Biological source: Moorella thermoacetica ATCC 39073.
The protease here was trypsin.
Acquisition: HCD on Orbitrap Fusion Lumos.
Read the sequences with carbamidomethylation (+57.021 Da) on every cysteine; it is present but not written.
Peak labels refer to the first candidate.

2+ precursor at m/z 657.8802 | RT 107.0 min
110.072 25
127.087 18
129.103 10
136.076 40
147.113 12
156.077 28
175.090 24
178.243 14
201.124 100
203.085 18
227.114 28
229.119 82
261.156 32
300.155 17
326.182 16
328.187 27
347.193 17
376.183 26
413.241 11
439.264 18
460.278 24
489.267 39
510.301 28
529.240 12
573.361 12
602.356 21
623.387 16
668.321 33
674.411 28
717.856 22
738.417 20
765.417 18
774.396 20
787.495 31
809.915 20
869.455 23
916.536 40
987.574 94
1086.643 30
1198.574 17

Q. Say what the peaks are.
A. y1-H2O = 129.10, y1 = 147.11, a2 = 201.12, b2 = 229.12, internal VAE = 300.16, b3 = 328.19, y3 = 347.19, internal LVAE = 413.24, y4 = 460.28, y5 = 573.36, y6 = 674.41, y7 = 787.50, y8 = 916.54, y9 = 987.57, y10 = 1086.64

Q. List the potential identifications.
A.
#1 DLVAELTILAEK, confident

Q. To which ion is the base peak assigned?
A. The peak at m/z 201.124 comes from a2, that is, the first 2 residues (DL), charge 1+, minus CO.

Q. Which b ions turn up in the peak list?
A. b2 and b3.